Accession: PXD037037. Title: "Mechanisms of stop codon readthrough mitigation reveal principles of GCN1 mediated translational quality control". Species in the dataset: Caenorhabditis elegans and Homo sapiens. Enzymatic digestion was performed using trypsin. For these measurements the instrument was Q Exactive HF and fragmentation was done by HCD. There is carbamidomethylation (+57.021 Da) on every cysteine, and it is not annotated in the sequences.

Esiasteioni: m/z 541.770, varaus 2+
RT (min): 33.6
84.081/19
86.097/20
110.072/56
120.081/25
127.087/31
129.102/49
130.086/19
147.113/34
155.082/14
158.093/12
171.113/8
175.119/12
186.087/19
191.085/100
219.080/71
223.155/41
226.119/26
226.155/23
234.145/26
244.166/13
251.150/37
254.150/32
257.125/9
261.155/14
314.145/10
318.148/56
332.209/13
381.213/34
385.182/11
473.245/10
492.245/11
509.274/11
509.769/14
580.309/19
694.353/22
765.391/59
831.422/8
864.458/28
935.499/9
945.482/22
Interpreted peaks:
- 147.11: y1 +K
- 234.15: y2 +S
- 381.21: y3 +F
- 509.27: y4 +Q
- 580.31: y5 +A
- 694.35: y6 +N
- 765.39: y7 +A
- 864.46: y8 +V
- 935.50: y9 +A
- 219.08: b2 +M[Oxidation]A
- 318.15: b3 +V
- 129.10: y1-H2O
- 130.09: y1-NH3
- 492.25: y4-NH3
- 155.08: b2-CH4SO
- 254.15: b3-CH4SO
- 191.09: a2
- 509.77: p-CH4SO^2
- 158.09: internal AN-CO
- 171.11: internal AV
- 186.09: internal AN
- 257.13: internal ANA
- 314.15: internal NAQ
- 385.18: internal ANAQ
- 84.08: imm(K-NH3)
- 120.08: imm(F)
Putative IDs:
1. M[Oxidation]AVANAQFSK	99%
Modified residues: oxidation on M1 | Chemical formula: C46H75N13O15S | Theoretical neutral mass: 1081.5226 Da | Explained intensity: 69% | Bonds covered: 9 of 9 | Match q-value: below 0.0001 | From protein: Stress-associated endoplasmic reticulum protein (serp-1.2, Q8MXH3) | Organism: Caenorhabditis elegans